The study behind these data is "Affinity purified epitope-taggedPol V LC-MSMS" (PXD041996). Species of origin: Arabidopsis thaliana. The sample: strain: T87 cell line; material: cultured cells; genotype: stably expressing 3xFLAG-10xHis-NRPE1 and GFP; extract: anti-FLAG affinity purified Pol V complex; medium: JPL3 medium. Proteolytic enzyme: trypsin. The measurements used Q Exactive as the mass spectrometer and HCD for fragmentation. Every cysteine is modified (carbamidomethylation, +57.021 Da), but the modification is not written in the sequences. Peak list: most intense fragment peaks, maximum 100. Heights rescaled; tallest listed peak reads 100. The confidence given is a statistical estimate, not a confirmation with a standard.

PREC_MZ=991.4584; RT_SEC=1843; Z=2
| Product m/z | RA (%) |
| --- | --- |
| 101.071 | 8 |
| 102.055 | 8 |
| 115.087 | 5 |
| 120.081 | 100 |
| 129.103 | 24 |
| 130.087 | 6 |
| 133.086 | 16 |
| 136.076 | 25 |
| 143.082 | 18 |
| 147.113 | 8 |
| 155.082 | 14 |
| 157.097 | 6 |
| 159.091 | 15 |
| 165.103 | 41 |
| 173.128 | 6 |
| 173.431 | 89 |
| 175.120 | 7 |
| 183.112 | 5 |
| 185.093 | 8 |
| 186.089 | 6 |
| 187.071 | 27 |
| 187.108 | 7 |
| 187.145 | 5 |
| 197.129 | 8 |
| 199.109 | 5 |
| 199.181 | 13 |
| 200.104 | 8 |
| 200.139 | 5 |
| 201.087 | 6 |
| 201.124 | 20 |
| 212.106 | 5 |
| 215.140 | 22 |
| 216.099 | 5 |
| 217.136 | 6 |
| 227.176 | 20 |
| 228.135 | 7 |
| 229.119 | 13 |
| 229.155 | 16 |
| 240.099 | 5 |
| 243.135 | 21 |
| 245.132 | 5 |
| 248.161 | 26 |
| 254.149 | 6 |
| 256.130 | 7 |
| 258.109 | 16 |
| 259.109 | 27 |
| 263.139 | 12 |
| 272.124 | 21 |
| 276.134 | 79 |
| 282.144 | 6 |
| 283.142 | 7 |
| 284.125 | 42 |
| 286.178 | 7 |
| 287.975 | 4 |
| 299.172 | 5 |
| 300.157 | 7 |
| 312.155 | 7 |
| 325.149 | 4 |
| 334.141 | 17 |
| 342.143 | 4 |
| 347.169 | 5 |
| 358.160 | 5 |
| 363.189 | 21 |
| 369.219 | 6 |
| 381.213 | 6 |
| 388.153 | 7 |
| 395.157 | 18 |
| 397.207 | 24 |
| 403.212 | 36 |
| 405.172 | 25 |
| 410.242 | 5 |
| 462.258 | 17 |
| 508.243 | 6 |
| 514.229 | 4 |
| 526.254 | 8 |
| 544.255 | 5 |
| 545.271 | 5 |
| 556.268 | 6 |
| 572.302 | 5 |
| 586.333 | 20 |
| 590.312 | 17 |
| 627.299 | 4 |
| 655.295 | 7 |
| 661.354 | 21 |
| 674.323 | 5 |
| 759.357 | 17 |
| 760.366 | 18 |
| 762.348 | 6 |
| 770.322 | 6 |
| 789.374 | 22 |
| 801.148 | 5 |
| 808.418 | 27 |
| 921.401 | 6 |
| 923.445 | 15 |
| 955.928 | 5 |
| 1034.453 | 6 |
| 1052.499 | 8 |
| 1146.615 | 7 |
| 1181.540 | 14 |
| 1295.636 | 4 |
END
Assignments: 147.11 = y1; 248.16 = y2; 363.19 = y3; 462.26 = y4; 590.31 = y5; 661.35 = y6; 808.42 = y7; 923.45 = y8; 1052.50 = y9; 1181.54 = y10; 789.37 = y14^2; 276.13 = b2; 405.17 = b3; 129.10 = y1-H2O; 130.09 = y1-NH3; 572.30 = y5-H2O; 259.11 = b2-NH3; 388.15 = b3-NH3; 282.14 = internal GEI-H2O; 284.13 = internal EPG; 299.17 = internal AQV; 300.16 = internal GEI; 334.14 = internal DFA; 347.17 = internal FAQ; 397.21 = internal PGEI; 526.25 = internal PGEIE; 655.30 = internal PGEIEE; 101.07 = imm Q; 102.06 = imm E; 120.08 = imm F
Peptide matches: {"FQEPGEIEEDFAQVDTK": 0.99}
Modified residues: none | Chemical formula: C87H128N20O33 | Theoretical neutral mass: 1980.8953 Da | Precursor mass error: +3.5 ppm | Bond coverage: 12 of 16 | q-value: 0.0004 | Precursor neutral mass: 1980.902 Da | Order not fixed by the main ion series: F1-Q2, P4-I7